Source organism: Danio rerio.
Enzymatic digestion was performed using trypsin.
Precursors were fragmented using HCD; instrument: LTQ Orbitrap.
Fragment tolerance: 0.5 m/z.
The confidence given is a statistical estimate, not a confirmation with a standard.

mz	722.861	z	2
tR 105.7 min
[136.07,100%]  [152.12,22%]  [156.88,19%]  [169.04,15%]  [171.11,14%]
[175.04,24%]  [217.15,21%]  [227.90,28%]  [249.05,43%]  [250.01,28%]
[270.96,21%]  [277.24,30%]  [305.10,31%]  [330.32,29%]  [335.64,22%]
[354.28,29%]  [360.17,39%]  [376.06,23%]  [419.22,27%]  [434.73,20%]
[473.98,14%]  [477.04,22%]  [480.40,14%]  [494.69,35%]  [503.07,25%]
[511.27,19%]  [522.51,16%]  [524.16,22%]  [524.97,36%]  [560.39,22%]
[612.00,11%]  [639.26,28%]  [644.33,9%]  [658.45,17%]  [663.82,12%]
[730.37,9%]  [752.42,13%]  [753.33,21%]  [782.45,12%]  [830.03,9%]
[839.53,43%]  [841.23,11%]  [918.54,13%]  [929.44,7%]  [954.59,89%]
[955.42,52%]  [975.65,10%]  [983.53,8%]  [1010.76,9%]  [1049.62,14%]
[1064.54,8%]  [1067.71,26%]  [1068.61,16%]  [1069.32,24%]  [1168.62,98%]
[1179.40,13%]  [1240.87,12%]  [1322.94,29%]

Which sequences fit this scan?
- YLTLDSIDAMFR, probability 0.99

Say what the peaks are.
175.04	y1
524.16	y4
639.26	y5
752.42	y6
839.53	y7
954.59	y8
1067.71	y9
1168.62	y10
277.24	b2
1049.62	y9-H2O
360.17	b3-H2O
249.05	a2
955.42	y8 M+1
1068.61	y9 M+1

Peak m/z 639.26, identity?
Ion: y5. m/z: 639.26. Corresponds to the last 5 residues (DAMFR), charge 1+.

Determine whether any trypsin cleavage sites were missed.
It has none.

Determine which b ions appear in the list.
b2.